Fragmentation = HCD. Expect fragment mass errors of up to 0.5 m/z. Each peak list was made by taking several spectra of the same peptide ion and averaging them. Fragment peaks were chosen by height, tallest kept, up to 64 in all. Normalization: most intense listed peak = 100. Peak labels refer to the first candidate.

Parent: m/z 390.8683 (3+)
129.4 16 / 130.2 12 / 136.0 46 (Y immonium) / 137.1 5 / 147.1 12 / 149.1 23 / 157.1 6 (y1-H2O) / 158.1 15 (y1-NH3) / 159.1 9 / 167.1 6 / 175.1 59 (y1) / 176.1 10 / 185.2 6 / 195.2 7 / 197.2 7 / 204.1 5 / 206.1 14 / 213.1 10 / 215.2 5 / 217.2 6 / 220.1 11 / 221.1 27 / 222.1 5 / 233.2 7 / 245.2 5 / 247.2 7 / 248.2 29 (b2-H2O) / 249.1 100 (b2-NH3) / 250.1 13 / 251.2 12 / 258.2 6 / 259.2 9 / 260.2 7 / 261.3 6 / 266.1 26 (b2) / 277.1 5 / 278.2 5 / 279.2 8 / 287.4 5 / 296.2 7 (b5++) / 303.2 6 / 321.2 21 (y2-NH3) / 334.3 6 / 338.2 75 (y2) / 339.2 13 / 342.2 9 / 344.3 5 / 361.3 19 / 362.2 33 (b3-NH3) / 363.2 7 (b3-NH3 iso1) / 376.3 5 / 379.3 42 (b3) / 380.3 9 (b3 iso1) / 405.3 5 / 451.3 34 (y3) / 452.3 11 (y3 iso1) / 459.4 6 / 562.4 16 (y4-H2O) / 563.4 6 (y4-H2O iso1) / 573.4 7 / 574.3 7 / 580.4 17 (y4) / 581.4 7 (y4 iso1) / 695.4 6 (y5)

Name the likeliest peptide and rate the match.
QHLPDELYR (99%)

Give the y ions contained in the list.
y1, y2, y3, y4 and y5.

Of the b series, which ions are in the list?
b2, b3 and b5.

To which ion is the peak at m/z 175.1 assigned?
The m/z 175.1 peak is y1, meaning the last residue (R), charge 1+.